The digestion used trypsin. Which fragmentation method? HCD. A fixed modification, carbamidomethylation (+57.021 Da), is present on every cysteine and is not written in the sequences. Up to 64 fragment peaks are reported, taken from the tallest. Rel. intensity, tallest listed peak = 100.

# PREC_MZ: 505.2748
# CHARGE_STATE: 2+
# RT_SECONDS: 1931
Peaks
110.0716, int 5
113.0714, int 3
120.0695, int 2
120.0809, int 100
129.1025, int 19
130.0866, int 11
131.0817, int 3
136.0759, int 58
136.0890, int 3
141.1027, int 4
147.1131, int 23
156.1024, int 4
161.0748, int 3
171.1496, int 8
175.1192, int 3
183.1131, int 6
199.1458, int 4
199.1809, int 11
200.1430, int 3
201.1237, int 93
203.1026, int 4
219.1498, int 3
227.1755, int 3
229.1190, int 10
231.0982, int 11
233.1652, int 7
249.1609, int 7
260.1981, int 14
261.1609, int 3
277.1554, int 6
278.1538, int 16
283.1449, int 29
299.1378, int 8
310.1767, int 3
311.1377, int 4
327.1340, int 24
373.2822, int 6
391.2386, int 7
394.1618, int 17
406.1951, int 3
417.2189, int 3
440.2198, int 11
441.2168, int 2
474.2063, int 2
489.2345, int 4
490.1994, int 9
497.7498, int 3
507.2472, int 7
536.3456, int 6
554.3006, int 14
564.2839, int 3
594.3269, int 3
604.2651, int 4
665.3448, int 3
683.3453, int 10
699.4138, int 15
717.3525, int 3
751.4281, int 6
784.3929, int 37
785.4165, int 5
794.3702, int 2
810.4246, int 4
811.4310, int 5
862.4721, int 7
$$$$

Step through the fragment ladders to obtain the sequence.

The precursor ion (m/z 505.2748, charge 2+) has a neutral mass of 1008.535 Da.

y series, C-terminal end first, starting from the mass of water plus a proton (19.018):
y1 147.1131: +128.0953 = K
y2 260.1981: +113.0850 = L/I
y3 373.2822: +113.0841 = L/I
y4 536.3456: +163.0634 = Y
y5 699.4138: +163.0682 = Y
y6 862.4721: +163.0583 = Y
Whole peptide (MH+) minus the last y ion: 147.07 = F

Stepping through the b ions from the N-terminus, beginning from a proton (1.007):
b2 311.1377: +310.1304 = a gap that fits F + Y (order open)
b3 474.2063: +163.0686 = Y

Matched to FYYYIIK, 1008.532 Da calc. Caveat: nothing in these steps tells L from I.

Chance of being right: 0.99
Annotated peaks: {"147.1131": "y1", "260.1981": "y2", "373.2822": "y3", "536.3456": "y4", "699.4138": "y5", "862.4721": "y6", "311.1377": "b2", "474.2063": "b3", "129.1025": "y1-H2O", "130.0866": "y1-NH3", "283.1449": "a2", "440.2198": "internal YYI", "490.1994": "internal YYY", "120.0809": "immonium F", "136.0759": "immonium Y"}